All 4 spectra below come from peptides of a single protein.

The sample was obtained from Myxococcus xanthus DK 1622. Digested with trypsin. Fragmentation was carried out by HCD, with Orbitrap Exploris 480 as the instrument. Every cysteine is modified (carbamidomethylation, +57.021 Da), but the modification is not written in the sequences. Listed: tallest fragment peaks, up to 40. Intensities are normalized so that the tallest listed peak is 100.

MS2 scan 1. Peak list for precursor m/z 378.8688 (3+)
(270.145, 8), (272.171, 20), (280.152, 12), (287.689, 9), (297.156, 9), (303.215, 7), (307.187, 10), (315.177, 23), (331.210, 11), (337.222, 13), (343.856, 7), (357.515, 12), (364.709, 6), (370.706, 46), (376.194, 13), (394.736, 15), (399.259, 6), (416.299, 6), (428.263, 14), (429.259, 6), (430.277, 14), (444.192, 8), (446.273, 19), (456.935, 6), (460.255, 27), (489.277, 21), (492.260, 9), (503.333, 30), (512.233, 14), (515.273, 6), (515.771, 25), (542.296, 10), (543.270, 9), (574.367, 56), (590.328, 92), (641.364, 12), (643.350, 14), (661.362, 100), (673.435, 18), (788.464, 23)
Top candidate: SQMDVASLKR
Confidence in the match: almost certain
Fragment matches:
(270.145, 8) ?, (272.171, 20) ?, (280.152, 12) ?, (287.689, 9) y5^2, (297.156, 9) ?, (303.215, 7) y2, (307.187, 10) ?, (315.177, 23) ?, (331.210, 11) ?, (337.222, 13) y6^2, (343.856, 7) ?, (357.515, 12) ?, (364.709, 6) ?, (370.706, 46) ?, (376.194, 13) ?, (394.736, 15) y7^2, (399.259, 6) ?, (416.299, 6) y3, (428.263, 14) ?, (429.259, 6) ?, (430.277, 14) ?, (444.192, 8) ?, (446.273, 19) ?, (456.935, 6) ?, (460.255, 27) y8^2, (489.277, 21) ?, (492.260, 9) ?, (503.333, 30) y4, (512.233, 14) ?, (515.273, 6) ?, (515.771, 25) y9-NH3^2, (542.296, 10) ?, (543.270, 9) ?, (574.367, 56) y5, (590.328, 92) ?, (641.364, 12) ?, (643.350, 14) ?, (661.362, 100) ?, (673.435, 18) y6, (788.464, 23) y7

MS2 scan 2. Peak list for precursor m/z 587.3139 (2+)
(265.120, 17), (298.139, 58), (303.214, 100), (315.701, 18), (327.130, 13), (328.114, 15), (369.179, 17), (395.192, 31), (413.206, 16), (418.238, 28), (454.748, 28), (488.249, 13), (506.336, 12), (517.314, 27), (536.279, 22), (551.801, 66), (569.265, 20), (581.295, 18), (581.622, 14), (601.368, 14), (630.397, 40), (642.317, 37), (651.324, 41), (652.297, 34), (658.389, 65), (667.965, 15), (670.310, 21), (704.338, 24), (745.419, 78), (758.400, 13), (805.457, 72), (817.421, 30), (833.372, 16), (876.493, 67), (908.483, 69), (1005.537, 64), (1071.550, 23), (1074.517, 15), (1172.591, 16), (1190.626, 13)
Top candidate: APEAFGELIAR
Confidence in the match: almost certain
Fragment matches:
(265.120, 17) ?, (298.139, 58) b3, (303.214, 100) ?, (315.701, 18) ?, (327.130, 13) ?, (328.114, 15) ?, (369.179, 17) b4, (395.192, 31) ?, (413.206, 16) ?, (418.238, 28) ?, (454.748, 28) ?, (488.249, 13) ?, (506.336, 12) ?, (517.314, 27) ?, (536.279, 22) ?, (551.801, 66) y10^2, (569.265, 20) ?, (581.295, 18) ?, (581.622, 14) ?, (601.368, 14) y5, (630.397, 40) ?, (642.317, 37) ?, (651.324, 41) ?, (652.297, 34) ?, (658.389, 65) y6, (667.965, 15) ?, (670.310, 21) ?, (704.338, 24) ?, (745.419, 78) ?, (758.400, 13) ?, (805.457, 72) y7, (817.421, 30) ?, (833.372, 16) ?, (876.493, 67) y8, (908.483, 69) ?, (1005.537, 64) y9, (1071.550, 23) ?, (1074.517, 15) ?, (1172.591, 16) ?, (1190.626, 13) ?

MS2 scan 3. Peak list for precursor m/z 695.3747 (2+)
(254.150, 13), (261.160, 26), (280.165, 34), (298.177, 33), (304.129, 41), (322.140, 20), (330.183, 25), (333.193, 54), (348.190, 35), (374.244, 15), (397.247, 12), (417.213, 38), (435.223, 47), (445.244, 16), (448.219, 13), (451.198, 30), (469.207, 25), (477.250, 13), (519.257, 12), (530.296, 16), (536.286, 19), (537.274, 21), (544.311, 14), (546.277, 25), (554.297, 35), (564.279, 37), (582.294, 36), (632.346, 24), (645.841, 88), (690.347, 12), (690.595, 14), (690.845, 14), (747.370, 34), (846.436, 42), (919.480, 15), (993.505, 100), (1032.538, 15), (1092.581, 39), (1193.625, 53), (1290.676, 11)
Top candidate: VPTVFVDALDWK
Confidence in the match: almost certain
Fragment matches:
(254.150, 13) ?, (261.160, 26) ?, (280.165, 34) b3-H2O, (298.177, 33) b3, (304.129, 41) ?, (322.140, 20) ?, (330.183, 25) int TVF-H2O, (333.193, 54) y2, (348.190, 35) int TVF, (374.244, 15) ?, (397.247, 12) b4, (417.213, 38) ?, (435.223, 47) ?, (445.244, 16) int PTVF, (448.219, 13) y3, (451.198, 30) ?, (469.207, 25) ?, (477.250, 13) ?, (519.257, 12) ?, (530.296, 16) ?, (536.286, 19) ?, (537.274, 21) ?, (544.311, 14) b5, (546.277, 25) ?, (554.297, 35) ?, (564.279, 37) ?, (582.294, 36) ?, (632.346, 24) y5, (645.841, 88) y11^2, (690.347, 12) ?, (690.595, 14) ?, (690.845, 14) ?, (747.370, 34) y6, (846.436, 42) y7, (919.480, 15) ?, (993.505, 100) y8, (1032.538, 15) ?, (1092.581, 39) y9, (1193.625, 53) y10, (1290.676, 11) y11

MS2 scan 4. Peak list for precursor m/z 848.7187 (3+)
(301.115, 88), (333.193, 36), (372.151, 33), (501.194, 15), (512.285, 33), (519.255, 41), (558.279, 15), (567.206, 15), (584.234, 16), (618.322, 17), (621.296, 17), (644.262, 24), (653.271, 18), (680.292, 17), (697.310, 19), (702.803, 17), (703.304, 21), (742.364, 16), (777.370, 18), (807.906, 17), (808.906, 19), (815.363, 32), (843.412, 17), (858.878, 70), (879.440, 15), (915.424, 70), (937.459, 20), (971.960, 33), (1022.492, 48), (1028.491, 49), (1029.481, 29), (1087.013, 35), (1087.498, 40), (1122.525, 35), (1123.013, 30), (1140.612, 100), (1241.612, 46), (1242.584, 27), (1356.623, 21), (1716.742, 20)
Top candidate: DNAAETLLSSDADGGVGDTHVGEWK
Confidence in the match: almost certain
Fragment matches:
(301.115, 88) b3, (333.193, 36) y2, (372.151, 33) b4, (501.194, 15) b5, (512.285, 33) ?, (519.255, 41) y4, (558.279, 15) ?, (567.206, 15) ?, (584.234, 16) b6-H2O, (618.322, 17) y5, (621.296, 17) y12^2, (644.262, 24) ?, (653.271, 18) ?, (680.292, 17) ?, (697.310, 19) b7-H2O, (702.803, 17) ?, (703.304, 21) ?, (742.364, 16) ?, (777.370, 18) ?, (807.906, 17) ?, (808.906, 19) ?, (815.363, 32) y16^2, (843.412, 17) ?, (858.878, 70) y17^2, (879.440, 15) ?, (915.424, 70) ?, (937.459, 20) ?, (971.960, 33) y19^2, (1022.492, 48) y20^2, (1028.491, 49) y9, (1029.481, 29) ?, (1087.013, 35) y21^2, (1087.498, 40) ?, (1122.525, 35) y22^2, (1123.013, 30) ?, (1140.612, 100) ?, (1241.612, 46) y12, (1242.584, 27) ?, (1356.623, 21) y13, (1716.742, 20) y17

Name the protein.
Non-ribosomal peptide synthetase (mchB, Q1D517).